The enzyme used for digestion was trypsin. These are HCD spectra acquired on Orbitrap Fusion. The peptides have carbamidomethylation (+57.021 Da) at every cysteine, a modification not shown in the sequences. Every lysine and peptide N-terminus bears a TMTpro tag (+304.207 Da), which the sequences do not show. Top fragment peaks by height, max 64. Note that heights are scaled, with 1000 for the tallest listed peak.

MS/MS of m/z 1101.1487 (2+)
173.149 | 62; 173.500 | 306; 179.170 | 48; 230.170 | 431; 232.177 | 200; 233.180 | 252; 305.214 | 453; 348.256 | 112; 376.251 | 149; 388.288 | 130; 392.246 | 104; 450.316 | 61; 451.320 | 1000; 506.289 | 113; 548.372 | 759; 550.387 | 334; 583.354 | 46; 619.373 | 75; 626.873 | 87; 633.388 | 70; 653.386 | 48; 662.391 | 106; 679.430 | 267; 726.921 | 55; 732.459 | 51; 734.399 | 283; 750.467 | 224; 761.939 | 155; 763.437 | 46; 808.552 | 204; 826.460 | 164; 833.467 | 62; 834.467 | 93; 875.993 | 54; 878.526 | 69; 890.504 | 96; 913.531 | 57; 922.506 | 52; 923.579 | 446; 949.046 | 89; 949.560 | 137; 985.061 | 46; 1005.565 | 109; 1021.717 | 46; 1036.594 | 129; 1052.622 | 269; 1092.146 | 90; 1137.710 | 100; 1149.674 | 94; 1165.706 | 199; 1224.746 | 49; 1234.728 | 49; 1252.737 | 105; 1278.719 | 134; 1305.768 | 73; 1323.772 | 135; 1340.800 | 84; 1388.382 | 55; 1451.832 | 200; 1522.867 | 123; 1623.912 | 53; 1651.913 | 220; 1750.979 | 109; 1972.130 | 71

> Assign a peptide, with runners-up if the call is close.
{"AKDELSAQAEVK": 0.99}

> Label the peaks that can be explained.
intact tag	305.214
a1	348.256
b1	376.251
y1	451.320
y2	550.387
b6++	626.873
b7-H2O++	653.386
b7++	662.391
y3	679.430
y4-H2O	732.459
y4	750.467
b9++	761.939
b2	808.552
b10++	826.460
b11++	875.993
y5	878.526
y11++	913.531
b3	923.579
y6	949.560
y7	1036.594
b4	1052.622
precursor-H2O++	1092.146
a5	1137.710
y8	1149.674
b5	1165.706
a6	1224.746
b6-H2O	1234.728
b6	1252.737
y9	1278.719
b7-H2O	1305.768
b7	1323.772
b8	1451.832
b9	1522.867
a10	1623.912
b10	1651.913
b11	1750.979

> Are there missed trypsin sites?
Missed after K2; count 1.